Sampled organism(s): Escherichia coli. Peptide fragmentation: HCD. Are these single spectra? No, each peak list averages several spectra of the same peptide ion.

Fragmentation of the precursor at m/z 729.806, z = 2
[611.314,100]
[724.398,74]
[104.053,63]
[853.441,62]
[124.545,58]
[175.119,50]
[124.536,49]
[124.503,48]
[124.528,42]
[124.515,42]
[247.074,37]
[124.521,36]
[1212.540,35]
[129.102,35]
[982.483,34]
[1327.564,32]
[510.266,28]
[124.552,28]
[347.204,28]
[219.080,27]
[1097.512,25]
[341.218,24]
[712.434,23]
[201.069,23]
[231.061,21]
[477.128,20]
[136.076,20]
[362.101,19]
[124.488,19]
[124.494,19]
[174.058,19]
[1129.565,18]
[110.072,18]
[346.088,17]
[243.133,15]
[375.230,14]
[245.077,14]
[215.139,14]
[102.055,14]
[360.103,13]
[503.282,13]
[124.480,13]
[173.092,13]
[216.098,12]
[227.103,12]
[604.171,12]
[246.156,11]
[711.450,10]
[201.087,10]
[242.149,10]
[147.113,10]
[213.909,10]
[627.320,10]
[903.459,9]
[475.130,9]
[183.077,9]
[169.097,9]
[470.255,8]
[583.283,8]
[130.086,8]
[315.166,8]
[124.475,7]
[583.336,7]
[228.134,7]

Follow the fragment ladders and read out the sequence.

Converting the precursor at m/z 729.806 (2+) to neutral mass gives 1457.597 Da.

In the y series, reading runs from the C-terminus and begins at water plus a proton (19.018):
y1 175.119: +156.101 = R
y2 246.156: +71.037 = A
y3 347.204: +101.048 = T
y4 510.266: +163.062 = Y
y5 611.314: +101.048 = T
y6 724.398: +113.084 = L/I
y7 853.441: +129.043 = E
y8 982.483: +129.042 = E
y9 1097.512: +115.029 = D
y10 1212.540: +115.028 = D
y11 1327.564: +115.024 = D
The gap from the last y ion to the whole peptide (MH+) is 131.04, which corresponds to M

b series, reading in from the N-terminus, initial value a proton (1.007):
b2 247.074: +246.067 = a gap (could be D + M, in either order)
b3 362.101: +115.027 = D
b4 477.128: +115.027 = D

The matched peptide reads MDDDEEITYTAR and has a calculated mass of 1457.598 Da. Telling L from I takes more than these masses.

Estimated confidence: 99%
Peak labels: 102.055: imm(E), 104.053: imm(M), 136.076: imm(Y), 173.092: internal TA, 175.119: y1, 215.139: internal IT, 219.080: a2, 231.061: internal DD, 243.133: internal EI, 245.077: internal DE, 246.156: y2, 247.074: b2, 346.088: internal DDD, 347.204: y3, 360.103: internal DDE, 362.101: b3, 475.130: internal DDDE, 477.128: b4, 510.266: y4, 611.314: y5, 724.398: y6, 853.441: y7, 982.483: y8, 1097.512: y9, 1212.540: y10, 1327.564: y11